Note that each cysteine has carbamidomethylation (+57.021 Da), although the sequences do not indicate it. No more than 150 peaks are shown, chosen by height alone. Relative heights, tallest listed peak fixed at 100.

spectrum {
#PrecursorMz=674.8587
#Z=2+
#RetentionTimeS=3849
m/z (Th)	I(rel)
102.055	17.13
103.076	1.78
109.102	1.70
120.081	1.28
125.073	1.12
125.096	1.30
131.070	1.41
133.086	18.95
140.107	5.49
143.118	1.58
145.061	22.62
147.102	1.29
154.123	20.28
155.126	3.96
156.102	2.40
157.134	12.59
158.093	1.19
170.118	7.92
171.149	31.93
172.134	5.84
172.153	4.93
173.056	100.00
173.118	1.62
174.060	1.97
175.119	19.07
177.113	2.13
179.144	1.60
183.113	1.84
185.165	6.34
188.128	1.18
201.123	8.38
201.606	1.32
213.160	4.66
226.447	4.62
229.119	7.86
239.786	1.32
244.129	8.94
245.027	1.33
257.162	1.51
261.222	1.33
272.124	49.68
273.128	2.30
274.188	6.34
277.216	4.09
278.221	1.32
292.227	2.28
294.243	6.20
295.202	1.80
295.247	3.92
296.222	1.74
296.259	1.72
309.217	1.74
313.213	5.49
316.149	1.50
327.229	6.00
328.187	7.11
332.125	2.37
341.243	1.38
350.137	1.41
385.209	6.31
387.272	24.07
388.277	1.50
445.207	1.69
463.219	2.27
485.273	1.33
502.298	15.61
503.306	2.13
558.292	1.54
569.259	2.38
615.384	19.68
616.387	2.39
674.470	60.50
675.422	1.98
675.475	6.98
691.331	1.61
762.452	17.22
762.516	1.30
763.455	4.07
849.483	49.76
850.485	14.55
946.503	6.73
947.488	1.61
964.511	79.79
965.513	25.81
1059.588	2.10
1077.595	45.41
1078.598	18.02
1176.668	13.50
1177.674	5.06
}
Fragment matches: immonium E = 102.055, immonium F = 120.081, a1+ = 145.061, y1-NH3+ = 158.093, b1+ = 173.056, b1+ isotope = 174.060, y1+ = 175.119, int(VL-CO) = 185.165, int(LD-CO) = 201.123, int(VL) = 213.160, int(LD) = 229.119, a2+ = 244.129, y2-NH3+ = 257.162, b2+ = 272.124, b2+ isotope = 273.128, y2+ = 274.188, int(LDS) = 316.149, int(VLD) = 328.187, int(DSF-H2O) = 332.125, int(DSF) = 350.137, b3+ = 385.209, y3+ = 387.272, y3+ isotope = 388.277, int(LDSF) = 463.219, y4-NH3+ = 485.273, y4+ = 502.298, y4+ isotope = 503.306, b5-H2O+ = 569.259, y5+ = 615.384, y5+ isotope = 616.387, y6+ = 762.452, y6+ isotope = 763.455, y7+ = 849.483, y7+ isotope = 850.485, y8-H2O+ = 946.503, y8-NH3+ = 947.488, y8+ = 964.511, y8+ isotope = 965.513, y9-H2O+ = 1059.588, y9+ = 1077.595, y9+ isotope = 1078.598, y10+ = 1176.668, y10+ isotope = 1177.674
Top candidate: (+43.01)-EVLDSFLDLVR
Confidence: 0.90
PTMs: carbamylation on the N-terminus | Mass error: -0.4 ppm | Backbone bonds with an ion: 10 of 10 | Source protein: Amino acid transporter (Slc1a5, Q5U647) | Species: Mus musculus

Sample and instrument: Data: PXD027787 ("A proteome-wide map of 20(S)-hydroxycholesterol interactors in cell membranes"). Material from Mus musculus was analysed. Sample conditions: strain: NIH3T3; material: cell lysate; extract: biotinylated 20(S)-hydroxycholesterol probe pulldown. Proteins were cut into peptides with trypsin. The spectra were recorded with HCD fragmentation.